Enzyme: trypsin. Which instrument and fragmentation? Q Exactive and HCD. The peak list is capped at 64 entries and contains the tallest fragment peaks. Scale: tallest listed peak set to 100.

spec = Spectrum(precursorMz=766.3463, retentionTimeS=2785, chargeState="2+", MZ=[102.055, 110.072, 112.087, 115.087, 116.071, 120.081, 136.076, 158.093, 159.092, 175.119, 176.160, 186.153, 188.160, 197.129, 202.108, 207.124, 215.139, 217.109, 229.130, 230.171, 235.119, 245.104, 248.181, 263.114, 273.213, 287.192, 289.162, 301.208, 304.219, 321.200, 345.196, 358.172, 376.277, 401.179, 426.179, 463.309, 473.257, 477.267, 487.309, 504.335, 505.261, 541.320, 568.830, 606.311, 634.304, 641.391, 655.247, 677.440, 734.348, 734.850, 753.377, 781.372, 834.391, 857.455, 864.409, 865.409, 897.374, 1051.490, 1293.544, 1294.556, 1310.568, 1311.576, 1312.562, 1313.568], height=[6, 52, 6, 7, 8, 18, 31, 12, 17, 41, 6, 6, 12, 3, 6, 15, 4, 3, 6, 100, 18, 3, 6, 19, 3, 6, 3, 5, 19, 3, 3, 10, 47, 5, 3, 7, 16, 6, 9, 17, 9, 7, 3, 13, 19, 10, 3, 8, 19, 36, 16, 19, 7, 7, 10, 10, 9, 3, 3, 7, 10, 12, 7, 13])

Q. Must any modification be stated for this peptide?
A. Yes. Mods: a TMT 6/10/11-plex tag on the N-terminus, dioxidation on W2 and oxidation on M5.

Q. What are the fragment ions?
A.
- 230.171: intact tag
- 175.119: y1
- 634.304: b3
- 781.372: b4
- 734.348: precursor-64(2+)
- 120.081: imm(F)
- 159.092: imm(W)
- 753.377: a4
- 606.311: a3
- 158.093: y1-17
- 865.409: b5-64 M+1
- 864.409: b5-64
- 505.261: b2
- 834.391: y6-64
- 112.087: imm(R-17)
- 102.055: imm(E)
- 287.192: b1
- 477.267: a2
- 401.179: y3-17

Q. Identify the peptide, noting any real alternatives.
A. (tmt)-GW(diox)EFM(ox)WNER [highly likely, 85%]; (tmt)-GW(diox)EFMW(ox)NER [less likely, 5%]

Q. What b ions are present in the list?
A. b1, b2, b3 and b4.